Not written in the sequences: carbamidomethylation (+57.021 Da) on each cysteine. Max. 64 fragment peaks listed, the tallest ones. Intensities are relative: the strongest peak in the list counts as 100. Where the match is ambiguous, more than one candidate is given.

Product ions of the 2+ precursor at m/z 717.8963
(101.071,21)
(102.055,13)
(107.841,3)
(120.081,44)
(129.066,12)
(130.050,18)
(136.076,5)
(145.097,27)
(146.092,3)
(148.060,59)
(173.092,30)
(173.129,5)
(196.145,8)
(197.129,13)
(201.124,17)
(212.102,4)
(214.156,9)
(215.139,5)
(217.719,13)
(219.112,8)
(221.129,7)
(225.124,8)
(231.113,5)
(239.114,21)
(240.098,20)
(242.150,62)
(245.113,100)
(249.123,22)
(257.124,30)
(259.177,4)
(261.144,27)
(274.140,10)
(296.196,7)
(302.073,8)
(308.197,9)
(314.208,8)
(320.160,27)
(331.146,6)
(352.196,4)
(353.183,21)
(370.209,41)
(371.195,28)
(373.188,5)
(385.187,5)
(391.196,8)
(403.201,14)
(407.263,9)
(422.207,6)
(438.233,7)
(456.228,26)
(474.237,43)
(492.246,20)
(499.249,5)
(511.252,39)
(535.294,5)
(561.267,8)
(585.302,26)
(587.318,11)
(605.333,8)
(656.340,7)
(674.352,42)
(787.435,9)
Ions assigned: y1 +E 148.060; y2 +I 261.144; b2 +TA 173.092; b3 +T 274.140; b5 +FA 492.246; b6 +I 605.333; y1-H2O 130.050; y3-H2O 371.195; y4-H2O 499.249; b4-H2O 403.201; b5-H2O 474.237; b6-H2O 587.318; b7-H2O 674.352; b8-H2O 787.435; a2 145.097; internal ISI-H2O 296.196; internal ISI 314.208; internal ATF 320.160; internal LQQ 370.209; internal ATFA 391.196; immonium Q 101.071; immonium E 102.055; immonium F 120.081
Best hit: TATFAISILQQIE
Certainty: medium
Lower-ranked matches: TATFAISILQQLE [very low]
The sequence fits with Ile and with Leu.
Measured neutral mass: 1433.778 Da

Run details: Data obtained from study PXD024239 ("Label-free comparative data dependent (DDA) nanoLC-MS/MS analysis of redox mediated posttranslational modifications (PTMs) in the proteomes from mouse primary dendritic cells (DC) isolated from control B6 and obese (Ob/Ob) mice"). Species: Mus musculus. enzyme=trypsin. Spectra were acquired on Q Exactive HF.